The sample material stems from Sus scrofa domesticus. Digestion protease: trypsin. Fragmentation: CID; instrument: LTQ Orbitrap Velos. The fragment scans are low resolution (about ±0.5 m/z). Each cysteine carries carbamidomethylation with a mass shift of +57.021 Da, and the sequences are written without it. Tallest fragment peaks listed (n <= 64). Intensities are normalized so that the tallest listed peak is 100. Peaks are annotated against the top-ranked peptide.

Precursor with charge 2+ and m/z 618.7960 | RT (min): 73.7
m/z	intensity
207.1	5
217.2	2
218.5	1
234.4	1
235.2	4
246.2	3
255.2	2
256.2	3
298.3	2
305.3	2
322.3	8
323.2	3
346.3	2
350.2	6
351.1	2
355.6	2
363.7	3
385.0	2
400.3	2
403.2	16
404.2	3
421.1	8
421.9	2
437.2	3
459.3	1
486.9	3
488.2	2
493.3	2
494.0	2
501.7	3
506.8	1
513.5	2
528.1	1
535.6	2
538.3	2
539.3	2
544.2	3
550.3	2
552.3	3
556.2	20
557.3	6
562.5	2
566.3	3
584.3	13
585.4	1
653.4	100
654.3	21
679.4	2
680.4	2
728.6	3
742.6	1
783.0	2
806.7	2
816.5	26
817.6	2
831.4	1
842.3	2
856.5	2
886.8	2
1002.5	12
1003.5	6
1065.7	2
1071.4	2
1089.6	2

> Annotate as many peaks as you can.
246.2 -> y(2), 556.2 -> y(4), 653.4 -> y(5), 816.5 -> y(6), 1002.5 -> y(7), 1089.6 -> y(8), 235.2 -> b(2), 421.1 -> b(3), 584.3 -> b(4), 403.2 -> b(3)-H2O, 566.3 -> b(4)-H2O, 207.1 -> a(2), 557.3 -> y(4) isotope, 585.4 -> b(4) isotope, 654.3 -> y(5) isotope, 817.6 -> y(6) isotope, 1003.5 -> y(7) isotope

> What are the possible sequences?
{"FSWYPFYAR": "99%"}

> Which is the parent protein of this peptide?
Lactadherin (MFGE8, P79385), residues 282 to 290 (other genes whose proteins hold it: 6).

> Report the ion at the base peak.
m/z: 653.4 | Ion: y(5) | Description: the last 5 residues (PFYAR), charge 1+

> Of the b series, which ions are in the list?
b2, b3 and b4.

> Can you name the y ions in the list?
y2, y4, y5, y6, y7 and y8.